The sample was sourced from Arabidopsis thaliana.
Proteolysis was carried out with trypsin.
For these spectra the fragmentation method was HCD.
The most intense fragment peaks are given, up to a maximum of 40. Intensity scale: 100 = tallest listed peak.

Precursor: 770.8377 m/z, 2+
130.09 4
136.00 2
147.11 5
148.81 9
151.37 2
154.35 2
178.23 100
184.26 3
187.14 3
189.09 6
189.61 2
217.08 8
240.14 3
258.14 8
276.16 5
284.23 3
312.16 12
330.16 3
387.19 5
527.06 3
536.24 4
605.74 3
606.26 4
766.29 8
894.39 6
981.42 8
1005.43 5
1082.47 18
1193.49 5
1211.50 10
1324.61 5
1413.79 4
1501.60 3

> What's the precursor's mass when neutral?
The calculation (m/z − 1.00728) × 2 returns 1539.661 Da.

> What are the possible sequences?
DTIETSKDDMEEK
Conf.: 99%

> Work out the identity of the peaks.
{"1082.47": "y9", "312.16": "b3-H2O", "1211.50": "y10", "981.42": "y8", "258.14": "y2-H2O", "766.29": "y6", "217.08": "b2", "189.09": "a2", "894.39": "y7", "276.16": "y2", "387.19": "y3-H2O", "1193.49": "y10-H2O", "147.11": "y1", "1324.61": "y11", "1005.43": "b9", "130.09": "y1-NH3", "536.24": "y4", "606.26": "y10++", "330.16": "b3"}

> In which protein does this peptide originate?
(thale cress) hypothetical protein (AT9943_LOCUS21765, A0A7G2FJE9), residues 766 to 778; it is shared, with other genes numbering 3.

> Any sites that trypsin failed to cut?
The count is 1, after K7.